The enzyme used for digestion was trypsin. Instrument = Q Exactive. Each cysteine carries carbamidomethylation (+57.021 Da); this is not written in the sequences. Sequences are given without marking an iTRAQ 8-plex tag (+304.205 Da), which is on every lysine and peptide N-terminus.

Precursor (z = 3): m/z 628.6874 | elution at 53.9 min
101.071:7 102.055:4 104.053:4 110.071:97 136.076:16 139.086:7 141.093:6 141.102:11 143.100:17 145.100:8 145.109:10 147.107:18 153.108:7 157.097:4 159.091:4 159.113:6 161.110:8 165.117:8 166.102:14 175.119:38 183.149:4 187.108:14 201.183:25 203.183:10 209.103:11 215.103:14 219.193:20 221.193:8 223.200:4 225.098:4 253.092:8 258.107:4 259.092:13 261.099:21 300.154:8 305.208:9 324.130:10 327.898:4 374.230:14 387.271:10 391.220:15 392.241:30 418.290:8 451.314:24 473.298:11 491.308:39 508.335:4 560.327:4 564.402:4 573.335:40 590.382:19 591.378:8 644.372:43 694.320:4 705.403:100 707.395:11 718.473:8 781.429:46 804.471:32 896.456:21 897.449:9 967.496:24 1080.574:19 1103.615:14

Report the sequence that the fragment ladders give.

The precursor sits at m/z 628.6874 with charge 3+, so the neutral mass is 1883.040 Da.

y-ion series, C-terminus onward, starting at 19.018 (water plus a proton):
y1 175.119: +156.101 = R
y3 387.271: +212.152 = maybe L/I + V; order not shown
y? 573.335: +186.064 = maybe W, or A + D, or E + G; order not shown
y? 644.372: +71.037 = A
y? 781.429: +137.057 = H
y? 896.456: +115.027 = D
y? 967.496: +71.040 = A
y? 1080.574: +113.078 = L/I
The whole peptide (MH+) lies 803.47 above the last y ion, matching an unresolved gap

b series from the N-terminal end, starting value H+ (1.007):
b1 392.241: +391.234 = S with the terminal +304.21
b2 491.308: +99.067 = V
b3 590.382: +99.074 = V
b4 705.403: +115.021 = D
b5 804.471: +99.068 = V
b? 1103.615: +299.144 = maybe L/I + W; order not shown

These steps get as far as SVVDVLADHA<186.064><212.152>R, leaving the gaps open. L = Leu or Ile.

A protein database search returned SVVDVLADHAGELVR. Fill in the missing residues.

GE accounts for the 186.064 gap (calc. 186.064).
LV accounts for the 212.152 gap (calc. 212.152).
Peptide mass: 1883.042 Da (calculated).

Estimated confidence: 99%
Explained peaks: 175.119: y1; 387.271: y3; 573.335: y5; 644.372: y6; 781.429: y7; 391.220: y7++; 896.456: y8; 967.496: y9; 1080.574: y10; 392.241: b1; 491.308: b2; 590.382: b3; 705.403: b4; 804.471: b5; 1103.615: b8; 473.298: b2-H2O; 187.108: VD-CO internal; 209.103: HA internal; 215.103: VD internal; 225.098: DH-CO internal; 253.092: DH internal; 258.107: AGE internal; 300.154: LAD internal; 324.130: ADH internal; 102.055: imm. E; 110.071: imm. H